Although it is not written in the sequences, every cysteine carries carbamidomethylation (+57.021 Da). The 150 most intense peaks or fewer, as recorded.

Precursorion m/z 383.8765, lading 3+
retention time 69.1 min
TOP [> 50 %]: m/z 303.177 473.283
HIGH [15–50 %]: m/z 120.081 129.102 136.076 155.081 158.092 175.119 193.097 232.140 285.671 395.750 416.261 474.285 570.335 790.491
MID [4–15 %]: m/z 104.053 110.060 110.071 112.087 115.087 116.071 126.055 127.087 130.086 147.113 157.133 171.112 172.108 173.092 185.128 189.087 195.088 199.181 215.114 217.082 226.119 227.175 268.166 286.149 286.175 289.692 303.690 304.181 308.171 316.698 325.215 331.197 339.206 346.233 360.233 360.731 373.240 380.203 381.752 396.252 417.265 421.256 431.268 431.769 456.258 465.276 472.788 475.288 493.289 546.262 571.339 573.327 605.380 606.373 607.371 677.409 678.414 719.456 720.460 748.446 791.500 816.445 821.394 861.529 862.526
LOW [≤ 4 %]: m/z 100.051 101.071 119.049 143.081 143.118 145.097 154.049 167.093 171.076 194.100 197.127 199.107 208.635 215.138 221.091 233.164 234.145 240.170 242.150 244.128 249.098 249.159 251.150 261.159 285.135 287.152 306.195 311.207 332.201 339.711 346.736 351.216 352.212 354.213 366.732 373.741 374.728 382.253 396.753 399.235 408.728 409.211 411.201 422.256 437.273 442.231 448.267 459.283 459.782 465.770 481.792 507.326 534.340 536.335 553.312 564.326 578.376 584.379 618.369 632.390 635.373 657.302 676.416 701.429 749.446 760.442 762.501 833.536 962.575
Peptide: GYLDKLEPSK
Match confidence: strong, 90%
Calculated mass: 1148.6077 Da
Share of listed intensity explained: 12%
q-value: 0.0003
From protein: ATP synthase F(1) complex subunit alpha, mitochondrial (Atp5f1a, Q03265)
Taxon: Mus musculus
Precursor neutral mass: 1148.608 Da
Residues the ladder does not order: G1-Y2, L6-E7
Peak annotations: 129.10 is y1-H2O | 130.09 is y1-NH3 | 136.08 is Y immonium | 147.11 is y1 | 193.10 is a2 | 194.10 is a2 M+1 | 221.09 is b2 | 234.15 is y2 | 331.20 is y3 | 332.20 is y3 M+1 | 351.22 is y6++ | 408.73 is y7++ | 442.23 is y4-H2O | 573.33 is y5 | 816.45 is y7
Probable co-eluting peptide: GKGHLLLAATPGLAGR, 4+, precursor 383.73. Ions: 175.12 is y1 | 232.14 is y2 | 303.18 is y3 | 380.20 is b4 | 416.26 is y4 | 473.28 is y5 | 493.29 is b5 | 570.34 is y6 | 606.37 is b6 | 719.46 is b7 | 790.49 is b8 | 861.53 is b9 | 962.58 is b10

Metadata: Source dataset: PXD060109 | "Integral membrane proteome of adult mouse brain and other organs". Organism(s): Mus musculus. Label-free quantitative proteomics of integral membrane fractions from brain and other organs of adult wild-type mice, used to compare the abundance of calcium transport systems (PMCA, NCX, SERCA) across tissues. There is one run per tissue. Experimental condition: genotype: wild type; material: intestine; extract: integral membrane fraction (carbonate-extracted); time: adult. Digested with trypsin.